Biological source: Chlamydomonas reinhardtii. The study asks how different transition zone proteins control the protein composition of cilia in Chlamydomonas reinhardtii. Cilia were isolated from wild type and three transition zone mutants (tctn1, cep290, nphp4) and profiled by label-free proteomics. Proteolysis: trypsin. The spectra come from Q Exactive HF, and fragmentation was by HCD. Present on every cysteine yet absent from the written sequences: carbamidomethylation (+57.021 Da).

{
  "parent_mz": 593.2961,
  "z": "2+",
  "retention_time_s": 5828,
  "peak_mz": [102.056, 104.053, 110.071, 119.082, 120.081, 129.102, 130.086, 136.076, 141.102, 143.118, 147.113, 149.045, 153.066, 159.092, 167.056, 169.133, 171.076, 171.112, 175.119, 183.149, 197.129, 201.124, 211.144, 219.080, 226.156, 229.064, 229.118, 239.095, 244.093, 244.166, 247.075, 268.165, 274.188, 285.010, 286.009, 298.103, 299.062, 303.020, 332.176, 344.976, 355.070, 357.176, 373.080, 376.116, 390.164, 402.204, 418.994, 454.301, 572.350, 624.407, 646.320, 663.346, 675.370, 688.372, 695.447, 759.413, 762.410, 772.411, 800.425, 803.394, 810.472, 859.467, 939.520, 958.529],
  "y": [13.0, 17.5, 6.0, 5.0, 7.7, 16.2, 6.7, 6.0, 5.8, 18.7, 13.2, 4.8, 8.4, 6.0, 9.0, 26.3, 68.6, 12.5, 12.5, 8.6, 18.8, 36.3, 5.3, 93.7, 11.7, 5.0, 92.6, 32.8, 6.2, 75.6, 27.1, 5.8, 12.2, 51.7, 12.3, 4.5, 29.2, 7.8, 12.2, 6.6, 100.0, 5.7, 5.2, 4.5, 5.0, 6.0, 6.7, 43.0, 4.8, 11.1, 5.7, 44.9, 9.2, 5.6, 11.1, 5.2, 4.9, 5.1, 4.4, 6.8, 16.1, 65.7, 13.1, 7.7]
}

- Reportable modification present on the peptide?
  None.

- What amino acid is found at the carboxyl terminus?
  That is lysine (K).

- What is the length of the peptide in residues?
  Peptide length = 11 residues.

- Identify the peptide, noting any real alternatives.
    DMEDAGLPLPK, 99%

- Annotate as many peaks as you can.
  y1+: 147.113
y2+: 244.166
y4+: 454.301
y6+: 624.407
y7+: 695.447
y8+: 810.472
y9+: 939.520
b2+: 247.075
b3+: 376.116
y1-H2O+: 129.102
y1-NH3+: 130.086
y2-H2O+: 226.156
b2-H2O+: 229.064
a2+: 219.080
int DAG: 244.093
int GLP: 268.165
int DAGL: 357.176
imm E: 102.056
imm M: 104.053

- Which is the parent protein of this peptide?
  Dynein-1-beta heavy chain, flagellar inner arm I1 complex (DHC10, Q9MBF8), residues 956 to 966.

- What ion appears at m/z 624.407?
  That peak, m/z 624.407, is y6+: the last 6 residues (GLPLPK), charge 1+.

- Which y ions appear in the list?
  y1, y2, y4, y6, y7, y8 and y9.